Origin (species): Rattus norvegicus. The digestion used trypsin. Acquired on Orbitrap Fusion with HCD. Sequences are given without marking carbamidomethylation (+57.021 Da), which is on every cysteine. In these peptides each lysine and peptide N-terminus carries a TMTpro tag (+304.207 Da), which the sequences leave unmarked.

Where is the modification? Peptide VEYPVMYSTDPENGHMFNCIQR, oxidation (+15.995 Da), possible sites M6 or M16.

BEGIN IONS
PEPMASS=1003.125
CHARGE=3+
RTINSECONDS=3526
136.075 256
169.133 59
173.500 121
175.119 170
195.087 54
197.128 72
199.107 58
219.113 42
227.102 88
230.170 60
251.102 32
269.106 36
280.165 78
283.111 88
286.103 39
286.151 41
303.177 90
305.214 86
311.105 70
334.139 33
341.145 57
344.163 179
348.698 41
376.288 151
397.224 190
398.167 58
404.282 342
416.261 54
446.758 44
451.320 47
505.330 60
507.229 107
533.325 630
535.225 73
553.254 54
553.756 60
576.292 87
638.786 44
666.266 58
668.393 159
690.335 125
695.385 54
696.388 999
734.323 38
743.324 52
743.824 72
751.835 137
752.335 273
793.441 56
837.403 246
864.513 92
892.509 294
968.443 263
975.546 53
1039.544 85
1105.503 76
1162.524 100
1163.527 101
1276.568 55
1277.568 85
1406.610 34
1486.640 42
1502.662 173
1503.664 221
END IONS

The ions y12²⁺ at 751.835, y7 at 968.443 and y12 at 1502.662 fit M6 and not M16. The modified site is M6, giving VEYPVM[+15.9949]YSTDPENGHMFNCIQR.

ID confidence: confident, 99%
Fragment matches: y1 at 175.119; y2 at 303.177; y3 at 416.261; y4 at 576.292; y5 at 690.335; y6 at 837.403; y7 at 968.443; y8 at 1105.503; y8²⁺ at 553.254; y9 at 1162.524; y10 at 1276.568; y10²⁺ at 638.786; y12 at 1502.662; y12²⁺ at 751.835; b1 at 404.282; b2 at 533.325; b3 at 696.388; b4 at 793.441; b5 at 892.509; b6 at 1039.544; y2-NH3 at 286.151; y12-NH3²⁺ at 743.324; b6-CH4SO at 975.546; a1 at 376.288; a2 at 505.330; a3 at 668.393; a5 at 864.513; internal PV-CO at 169.133; internal GH at 195.087; internal PV at 197.128; internal PE-CO at 199.107; internal PE at 227.102; internal YS at 251.102; internal HM at 269.106; internal M[+15.9949]Y-CO at 283.111; internal M[+15.9949]Y at 311.105; internal PEN at 341.145; internal PVM[+15.9949] at 344.163; internal PENG at 398.167; internal YPVM[+15.9949] at 507.229; internal PENGH at 535.225; internal PENGHM at 666.266; imm(Y) at 136.075; whole tag at 305.214; y8²⁺ M+1 at 553.756; y12-NH3²⁺ M+1 at 743.824; y9 M+1 at 1163.527; y10 M+1 at 1277.568; y12 M+1 at 1503.664